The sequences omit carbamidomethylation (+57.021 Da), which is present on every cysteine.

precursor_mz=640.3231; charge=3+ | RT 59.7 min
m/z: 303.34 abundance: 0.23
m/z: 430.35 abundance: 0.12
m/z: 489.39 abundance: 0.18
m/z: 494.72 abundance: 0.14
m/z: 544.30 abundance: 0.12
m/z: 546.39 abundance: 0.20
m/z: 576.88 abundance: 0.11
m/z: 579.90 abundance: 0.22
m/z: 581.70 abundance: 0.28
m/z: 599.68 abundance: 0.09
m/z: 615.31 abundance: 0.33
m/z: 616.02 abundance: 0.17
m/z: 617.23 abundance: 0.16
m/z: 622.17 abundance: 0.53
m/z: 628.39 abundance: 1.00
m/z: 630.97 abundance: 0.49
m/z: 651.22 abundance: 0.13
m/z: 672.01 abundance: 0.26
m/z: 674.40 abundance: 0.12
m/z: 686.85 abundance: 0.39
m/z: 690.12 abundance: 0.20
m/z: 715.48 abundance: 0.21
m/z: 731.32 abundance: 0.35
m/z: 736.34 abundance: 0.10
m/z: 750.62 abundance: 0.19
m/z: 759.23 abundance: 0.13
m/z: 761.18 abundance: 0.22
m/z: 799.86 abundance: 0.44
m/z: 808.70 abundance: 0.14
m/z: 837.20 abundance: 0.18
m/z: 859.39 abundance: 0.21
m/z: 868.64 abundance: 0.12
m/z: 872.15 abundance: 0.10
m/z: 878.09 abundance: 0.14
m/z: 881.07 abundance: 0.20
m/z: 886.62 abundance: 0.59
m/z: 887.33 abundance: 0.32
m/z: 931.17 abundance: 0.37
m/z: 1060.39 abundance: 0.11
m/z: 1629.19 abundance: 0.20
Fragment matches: 303.34 = y3 +GVK, 489.39 = y5 +SV, 674.40 = y7 +GQ, 731.32 = y8 +G, 859.39 = y9 +Q, 430.35 = y9++, 494.72 = y10++ +E, 544.30 = y11++ +V, 579.90 = y12++ +A, 615.31 = y13++ +A, 672.01 = y14++ +I, 736.34 = y15++ +E, 881.07 = y18++ +SMA, 690.12 = b7, 761.18 = b8 +A, 931.17 = b10 +AV, 1060.39 = b11 +E, 759.23 = b16++, 808.70 = b17++ +V, 886.62 = b19++ +GV, 872.15 = y18-H2O++, 799.86 = b17-H2O++, 878.09 = b19-H2O++, 837.20 = b18++ or y17++
Leading candidate: ASSMAEIAAVEQGGQSVGVK
Match confidence: firm, 99%
PTMs: none
Formula: C79H135N23O30S
Precursor error: +0.5 ppm
Explained intensity: 53%
Backbone bonds with an ion: 14 of 19
Peptide ends: one end was not made by the enzyme
Order not shown by the fragments: A1-S2, S3-A5, G14-Q15, G18-V19

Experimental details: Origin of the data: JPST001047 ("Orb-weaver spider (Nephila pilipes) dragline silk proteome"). Species: Nephila pilipes. Proteomic characterisation of dragline silk from the orb-weaver spider Nephila pilipes. Three silk samples were each analysed in three repeated injections; there are no experimental groups. Experimental condition: material: dragline silk. Cleavage enzyme: trypsin. Which instrument? LTQ Orbitrap. Fragment m/z values are accurate only to about 0.5.